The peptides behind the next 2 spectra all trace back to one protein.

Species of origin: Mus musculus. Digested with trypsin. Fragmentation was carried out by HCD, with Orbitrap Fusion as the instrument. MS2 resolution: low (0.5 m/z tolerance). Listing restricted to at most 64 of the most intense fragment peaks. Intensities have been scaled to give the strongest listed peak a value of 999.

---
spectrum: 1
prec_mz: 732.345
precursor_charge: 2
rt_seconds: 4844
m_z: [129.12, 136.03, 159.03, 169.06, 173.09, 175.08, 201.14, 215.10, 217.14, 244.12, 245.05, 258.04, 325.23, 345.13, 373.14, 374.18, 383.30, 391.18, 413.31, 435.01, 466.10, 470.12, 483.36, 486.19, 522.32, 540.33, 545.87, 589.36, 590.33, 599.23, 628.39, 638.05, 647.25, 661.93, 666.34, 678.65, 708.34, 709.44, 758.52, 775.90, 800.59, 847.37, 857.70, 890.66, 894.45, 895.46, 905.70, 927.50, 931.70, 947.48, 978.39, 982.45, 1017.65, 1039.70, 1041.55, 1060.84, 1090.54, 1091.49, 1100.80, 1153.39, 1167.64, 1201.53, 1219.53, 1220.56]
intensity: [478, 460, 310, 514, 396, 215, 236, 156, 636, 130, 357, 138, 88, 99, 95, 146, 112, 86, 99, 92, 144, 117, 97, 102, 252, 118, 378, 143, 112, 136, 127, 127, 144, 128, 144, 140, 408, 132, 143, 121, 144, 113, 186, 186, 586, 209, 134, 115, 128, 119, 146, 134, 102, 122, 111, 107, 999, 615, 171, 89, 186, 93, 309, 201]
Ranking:
  LMEPVWWEMSR, probability 0.98
Explained peaks: 175.08 y1 | 522.32 y4 | 708.34 y5 | 894.45 y6 | 1090.54 y8 | 545.87 y8 2+ | 1219.53 y9 | 245.05 b2 | 374.18 b3 | 244.12 y2-H2O | 1201.53 y9-H2O | 217.14 a2 | 159.03 imm W | 709.44 y5 M+1 | 895.46 y6 M+1 | 1091.49 y8 M+1 | 1220.56 y9 M+1

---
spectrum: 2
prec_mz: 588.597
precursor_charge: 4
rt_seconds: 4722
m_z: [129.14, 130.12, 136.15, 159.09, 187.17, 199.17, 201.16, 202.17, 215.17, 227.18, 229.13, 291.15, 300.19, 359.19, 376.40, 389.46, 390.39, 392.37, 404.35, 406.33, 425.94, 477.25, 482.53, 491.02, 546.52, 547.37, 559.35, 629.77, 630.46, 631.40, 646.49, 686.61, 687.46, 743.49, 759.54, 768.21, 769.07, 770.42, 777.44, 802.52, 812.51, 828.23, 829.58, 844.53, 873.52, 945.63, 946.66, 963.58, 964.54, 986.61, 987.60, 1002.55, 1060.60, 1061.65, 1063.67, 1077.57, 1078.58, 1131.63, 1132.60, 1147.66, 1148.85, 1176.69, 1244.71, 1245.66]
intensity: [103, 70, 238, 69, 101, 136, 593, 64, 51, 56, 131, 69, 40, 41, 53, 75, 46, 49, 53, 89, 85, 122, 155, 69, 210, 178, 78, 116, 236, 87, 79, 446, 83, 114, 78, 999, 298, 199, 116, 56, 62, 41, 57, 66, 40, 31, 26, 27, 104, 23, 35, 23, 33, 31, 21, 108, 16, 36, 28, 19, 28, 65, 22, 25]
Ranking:
  GRKPNLLALQLSDTTLADIIAK, probability 0.99
Explained peaks: 559.35 y5 | 630.46 y6 | 743.49 y7 | 844.53 y8 | 1060.60 y10 | 1147.66 y11 | 425.94 b8 2+ | 963.58 b9 | 482.53 b9 2+ | 546.52 b10 2+ | 646.49 b12 2+ | 129.14 y1-H2O | 201.16 y2-NH3 | 631.40 y6 M+1

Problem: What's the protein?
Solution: Protein NYNRIN (Nynrin, Q5DTZ0).